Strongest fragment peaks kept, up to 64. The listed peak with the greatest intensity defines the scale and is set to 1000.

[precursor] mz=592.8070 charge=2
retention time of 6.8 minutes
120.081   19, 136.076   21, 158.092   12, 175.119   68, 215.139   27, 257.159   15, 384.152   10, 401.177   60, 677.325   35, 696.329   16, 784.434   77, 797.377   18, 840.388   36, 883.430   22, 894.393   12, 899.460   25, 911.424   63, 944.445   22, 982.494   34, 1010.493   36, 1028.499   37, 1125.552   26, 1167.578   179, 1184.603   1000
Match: REDYLYAVR [secure, 99%]
Modifications: none
Calculated monoisotopic mass: 1183.5986 Da
Matched intensity: 84%
Residues whose order the peaks leave open: Y4-L5
Assignments:
136.076 Y immonium
158.092 y1-NH3
175.119 y1
257.159 y2-NH3
384.152 b3-NH3
401.177 b3
677.325 b5
784.434 y6
840.388 b6
883.430 a7
894.393 b7-NH3
899.460 y7
911.424 b7
982.494 a8
1010.493 b8
1028.499 y8
1184.603 prec

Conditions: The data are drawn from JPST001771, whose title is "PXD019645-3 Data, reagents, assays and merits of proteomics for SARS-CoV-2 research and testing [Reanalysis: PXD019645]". Cell lysates digested, peptides fractionated into many fractions (possibly stable isotope labelled), analysed by LC-MS/MS on an Orbitrap Fusion Lumos; reanalysed with MaxQuant. Experimental condition: material: cells. Protease used: trypsin. Mass spectrometer: Orbitrap Fusion Lumos.